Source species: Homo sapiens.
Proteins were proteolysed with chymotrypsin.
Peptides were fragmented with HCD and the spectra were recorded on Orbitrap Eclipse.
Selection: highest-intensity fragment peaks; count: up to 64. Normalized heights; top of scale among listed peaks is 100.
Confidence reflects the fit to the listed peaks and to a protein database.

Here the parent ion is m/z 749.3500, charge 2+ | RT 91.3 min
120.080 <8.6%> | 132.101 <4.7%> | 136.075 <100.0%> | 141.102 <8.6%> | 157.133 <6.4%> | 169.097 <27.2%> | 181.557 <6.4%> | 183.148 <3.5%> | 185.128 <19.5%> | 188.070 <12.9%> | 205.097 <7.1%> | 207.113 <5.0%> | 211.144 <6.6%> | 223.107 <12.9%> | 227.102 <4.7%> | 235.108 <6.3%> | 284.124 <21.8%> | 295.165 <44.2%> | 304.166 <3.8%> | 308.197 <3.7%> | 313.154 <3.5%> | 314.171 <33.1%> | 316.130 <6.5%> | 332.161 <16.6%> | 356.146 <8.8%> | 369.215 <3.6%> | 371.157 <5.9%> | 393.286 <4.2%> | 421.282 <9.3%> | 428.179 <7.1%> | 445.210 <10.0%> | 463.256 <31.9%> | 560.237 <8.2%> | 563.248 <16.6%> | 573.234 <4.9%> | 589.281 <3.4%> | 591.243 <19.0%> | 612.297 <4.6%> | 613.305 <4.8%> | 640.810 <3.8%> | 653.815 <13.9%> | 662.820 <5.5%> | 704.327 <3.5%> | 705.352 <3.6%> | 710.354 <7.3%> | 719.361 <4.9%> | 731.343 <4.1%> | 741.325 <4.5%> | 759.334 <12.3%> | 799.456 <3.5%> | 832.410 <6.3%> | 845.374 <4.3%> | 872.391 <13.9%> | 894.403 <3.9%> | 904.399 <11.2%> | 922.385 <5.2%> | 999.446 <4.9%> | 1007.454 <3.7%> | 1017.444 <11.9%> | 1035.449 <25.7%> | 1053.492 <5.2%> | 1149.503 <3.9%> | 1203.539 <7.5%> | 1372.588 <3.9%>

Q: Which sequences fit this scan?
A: LAEMPADSGYPAYL
Posterior probability: 0.99

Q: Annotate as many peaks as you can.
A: y1 (132.101), imm Y (136.075), int PA-CO (141.102), a2 (157.133), int PA (169.097), b2 (185.128), int AY-CO (207.113), int AY (235.108), int PAD (284.124), y2 (295.165), b3 (314.171), int YPA (332.161), int PADS (371.157), int PADSG (428.179), b4 (445.210), y4 (463.256), int PADSGY (591.243), b6 (613.305), b9 (872.391), a10 (1007.454), b10-H2O (1017.444), b10 (1035.449), y10 (1053.492), b12 (1203.539)

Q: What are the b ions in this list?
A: b2, b3, b4, b6, b9, b10 and b12.

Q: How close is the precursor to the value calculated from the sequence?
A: By calculation the m/z is 749.3501, which means an error of -0.2 ppm.

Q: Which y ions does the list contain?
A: y1, y2, y4 and y10.